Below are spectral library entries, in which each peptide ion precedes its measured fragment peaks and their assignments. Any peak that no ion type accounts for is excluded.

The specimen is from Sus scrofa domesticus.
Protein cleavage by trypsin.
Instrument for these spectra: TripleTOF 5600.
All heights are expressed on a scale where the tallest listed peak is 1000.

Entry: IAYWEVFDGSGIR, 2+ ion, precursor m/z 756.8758
(120.083 55) <Imm-F>
(136.078 96) <Imm-Y>
(159.090 83) <Imm-W>
(175.120 69) <y1>
(185.131 94) <b2>
(322.157 175) <internal YW-CO>
(348.189 176) <b3>
(350.147 177) <internal YW>
(479.191 110) <internal YWE>
(489.280 282) <y5>
(534.277 110) <b4>
(550.233 55) <internal AYWE>
(604.302 218) <y6>
(663.311 83) <b5>
(733.362 55) <y7-H2O>
(751.371 444) <y7>
(762.379 69) <b6>
(850.452 509) <y8>
(979.485 1000) <y9>
(1165.545 381) <y10>
(1328.631 287) <y11>
(1399.666 53) <y12>
Match confidence: near certain

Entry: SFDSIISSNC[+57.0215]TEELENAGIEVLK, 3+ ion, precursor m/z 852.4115
(133.042 126) <Imm-C(cam)>
(207.112 416) <a2>
(235.105 404) <b2>
(242.150 211) <internal AGI>
(260.194 169) <y2>
(419.160 460) <b4-H2O>
(437.162 464) <b4>
(488.316 211) <y4>
(522.256 305) <a5>
(532.244 699) <b5-H2O>
(550.248 259) <b5>
(658.414 584) <y6>
(663.330 211) <b6>
(729.435 309) <y7>
(826.463 211) <y8-NH3>
(843.507 529) <y8>
(955.512 374) <y9-NH3>
(972.535 1000) <y9>
(1085.592 213) <y10>
(1214.655 274) <y11>
(1343.681 211) <y12>
(1444.743 220) <y13>
Match confidence: near certain

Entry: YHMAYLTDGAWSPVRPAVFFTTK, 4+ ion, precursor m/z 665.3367
(120.080 147) <Imm-F>
(136.077 110) <Imm-Y>
(159.091 183) <Imm-W>
(248.160 287) <y2>
(301.129 550) <b2>
(349.206 183) <y3>
(432.168 578) <b3>
(503.211 615) <b4>
(643.341 183) <y5>
(779.341 631) <b6>
(832.453 513) <y15^2>
(889.972 514) <y16^2>
(940.494 513) <y17^2>
(1052.445 268) <b9>
(1069.546 183) <y19-H2O^2>
(1105.467 152) <b10-H2O>
(1123.479 110) <b10>
(1245.697 73) <y11-NH3>
(1262.721 515) <y11>
(1349.763 785) <y12>
(1535.829 1000) <y13>
Match confidence: near certain